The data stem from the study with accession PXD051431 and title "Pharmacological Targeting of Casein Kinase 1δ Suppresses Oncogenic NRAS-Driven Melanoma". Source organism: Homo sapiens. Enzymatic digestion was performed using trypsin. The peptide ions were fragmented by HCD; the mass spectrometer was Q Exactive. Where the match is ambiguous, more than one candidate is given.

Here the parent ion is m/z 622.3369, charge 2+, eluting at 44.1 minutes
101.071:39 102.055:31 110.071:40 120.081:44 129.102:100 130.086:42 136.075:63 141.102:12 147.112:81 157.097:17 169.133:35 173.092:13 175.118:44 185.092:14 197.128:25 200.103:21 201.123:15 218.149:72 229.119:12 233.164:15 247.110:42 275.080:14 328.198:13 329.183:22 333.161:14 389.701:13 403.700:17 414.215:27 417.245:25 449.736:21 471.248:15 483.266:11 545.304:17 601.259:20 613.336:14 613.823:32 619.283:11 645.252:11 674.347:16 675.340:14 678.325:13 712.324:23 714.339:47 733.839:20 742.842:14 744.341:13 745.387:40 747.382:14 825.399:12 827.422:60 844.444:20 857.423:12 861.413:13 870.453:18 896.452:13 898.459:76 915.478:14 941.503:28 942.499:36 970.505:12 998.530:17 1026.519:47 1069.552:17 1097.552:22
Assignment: (+27.99)-ASREEILAQAK
Reliability: 0.35
Also possible: AS(+27.99)REEILAQAK (confidence 0.15); none of these (confidence 0.50)
Measured neutral mass: 1242.659 Da
Peak assignments (first sequence):
101.07 immonium Q
102.06 immonium E
129.10 y1-H2O
130.09 y1-NH3
147.11 y1
201.12 y2-NH3
218.15 y2
328.20 y3-H2O
329.18 y3-NH3
414.22 b7^2
417.25 y4
449.74 b8^2
601.26 b5
613.82 prec-NH3^2
714.34 b6
827.42 b7
898.46 b8
998.53 a9
1026.52 b9
1097.55 b10